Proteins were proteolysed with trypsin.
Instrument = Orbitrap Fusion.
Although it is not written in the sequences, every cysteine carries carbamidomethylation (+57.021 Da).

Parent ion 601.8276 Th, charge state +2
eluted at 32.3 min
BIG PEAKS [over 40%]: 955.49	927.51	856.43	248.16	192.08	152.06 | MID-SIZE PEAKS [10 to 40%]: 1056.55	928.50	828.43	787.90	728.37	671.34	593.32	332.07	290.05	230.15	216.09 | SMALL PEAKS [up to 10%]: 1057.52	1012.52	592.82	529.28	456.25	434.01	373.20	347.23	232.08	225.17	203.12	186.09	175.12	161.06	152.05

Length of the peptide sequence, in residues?
The peptide is 12 residues long.

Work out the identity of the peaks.
b9 856.43 | y2 248.16 | a10 927.51 | b10 955.49 | b7 671.34 | a9 828.43 | y2-H2O 230.15 | precursor-NH3 2+ 593.32 | b11 1056.55 | b8 728.37 | internal-GQ 186.09 | y3 347.23 | precursor-H2O 2+ 592.82 | b4 456.25

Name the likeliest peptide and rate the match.
RIGESGAGQVTK
Conf.: near certain

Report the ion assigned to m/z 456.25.
m/z 456.25 represents b4, namely the first 4 residues (RIGE), charge 1+.

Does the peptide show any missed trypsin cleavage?
The chain stayed uncut after R1, which makes 1.